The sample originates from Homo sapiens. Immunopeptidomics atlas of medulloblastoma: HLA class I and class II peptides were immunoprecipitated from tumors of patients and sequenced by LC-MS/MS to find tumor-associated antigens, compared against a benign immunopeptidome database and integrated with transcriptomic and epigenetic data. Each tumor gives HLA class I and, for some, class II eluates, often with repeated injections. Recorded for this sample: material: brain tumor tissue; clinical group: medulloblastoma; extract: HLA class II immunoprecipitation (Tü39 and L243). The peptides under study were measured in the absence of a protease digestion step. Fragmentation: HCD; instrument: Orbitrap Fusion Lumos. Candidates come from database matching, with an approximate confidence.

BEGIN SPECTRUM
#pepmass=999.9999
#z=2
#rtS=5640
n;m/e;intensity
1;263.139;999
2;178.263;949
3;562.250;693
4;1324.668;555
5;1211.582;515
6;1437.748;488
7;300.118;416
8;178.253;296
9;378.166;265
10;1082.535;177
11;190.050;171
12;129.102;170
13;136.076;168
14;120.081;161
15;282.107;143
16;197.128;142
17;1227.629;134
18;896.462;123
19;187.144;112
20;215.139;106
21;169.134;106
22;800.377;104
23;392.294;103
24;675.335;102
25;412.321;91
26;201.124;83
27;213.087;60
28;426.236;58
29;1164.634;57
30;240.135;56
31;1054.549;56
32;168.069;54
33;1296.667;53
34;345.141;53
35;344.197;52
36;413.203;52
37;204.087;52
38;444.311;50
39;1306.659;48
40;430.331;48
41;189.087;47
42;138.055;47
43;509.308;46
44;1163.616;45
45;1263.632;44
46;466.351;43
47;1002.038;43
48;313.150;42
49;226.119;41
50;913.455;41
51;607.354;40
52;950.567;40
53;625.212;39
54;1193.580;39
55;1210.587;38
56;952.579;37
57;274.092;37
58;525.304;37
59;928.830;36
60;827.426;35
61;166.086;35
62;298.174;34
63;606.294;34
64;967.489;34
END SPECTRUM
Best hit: SPQLVFSHWEIIPSDPF (prob. 99%)
Elemental formula: C96H135N21O26
Precursor error: -1.7 ppm
Matched intensity: 58%
Bonds covered: 11 of 16
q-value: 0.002
Protein: Elongation factor-like GTPase 1 (EFL1, Q7Z2Z2)
Location: 1049-1065
Organism: Homo sapiens
Ion assignments:
166.086 → y1
263.139 → y2
378.166 → y3
562.250 → y5
675.335 → y6
313.150 → b3
426.236 → b4
525.304 → b5
896.462 → b8
1082.535 → b9
1211.582 → b10
606.294 → b10++
1324.668 → b11
1437.748 → b12
1193.580 → b10-H2O
1306.659 → b11-H2O
1054.549 → a9
1296.667 → a11
213.087 → int. DP
226.119 → int. PQ
282.107 → int. PSD-H2O
298.174 → int. IPS
300.118 → int. PSD
413.203 → int. IPSD
120.081 → imm. F